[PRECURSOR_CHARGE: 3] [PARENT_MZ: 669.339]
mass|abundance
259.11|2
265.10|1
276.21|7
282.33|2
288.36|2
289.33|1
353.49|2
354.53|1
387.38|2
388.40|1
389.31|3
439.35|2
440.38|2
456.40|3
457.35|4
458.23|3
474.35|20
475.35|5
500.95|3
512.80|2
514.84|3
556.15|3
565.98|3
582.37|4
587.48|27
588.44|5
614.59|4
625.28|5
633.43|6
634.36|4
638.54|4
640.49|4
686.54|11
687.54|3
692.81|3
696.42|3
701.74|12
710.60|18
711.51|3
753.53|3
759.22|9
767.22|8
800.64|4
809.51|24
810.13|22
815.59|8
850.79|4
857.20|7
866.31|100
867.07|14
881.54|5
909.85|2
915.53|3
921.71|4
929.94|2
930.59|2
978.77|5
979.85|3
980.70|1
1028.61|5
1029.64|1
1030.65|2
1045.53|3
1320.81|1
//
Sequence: FQLTDC[Carbamidomethyl]QIYEVLSVIR with a sodium ion in place of a proton (+21.982 Da) (unlocalised)
Confidence: 90%
Source protein: Dihydropyrimidinase-related protein 2 (DPYSL2, Q16555)
Location: 174-189
Peaks accounted for: 387.38 y3; 474.35 y4; 587.48 y5; 686.54 y6; 815.59 y7; 978.77 y8; 759.22 y12(2+); 809.51 y13(2+); 866.31 y14(2+); 276.21 b2; 389.31 b3; 915.53 b7; 1028.61 b8; 514.84 b8(2+); 710.60 b11(2+); 767.22 b12(2+); 456.40 y4-H2O; 457.35 y4-NH3; 701.74 b11-H2O(2+) or b11-NH3(2+); 475.35 y4+i; 588.44 y5+i; 687.54 y6+i; 979.85 y8+i; 1029.64 b8+i

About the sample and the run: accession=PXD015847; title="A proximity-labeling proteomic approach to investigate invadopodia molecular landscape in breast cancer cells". The sample derives from Homo sapiens. Conditions of this sample: strain: MDA-MB-231; material: cells; extract: avidin pulldown of biotinylated proteins. Enzymatic digestion was performed using trypsin. Measurements were performed with LTQ Orbitrap Velos as the instrument. Fragments were measured at unit resolution, so match them within 0.5 m/z.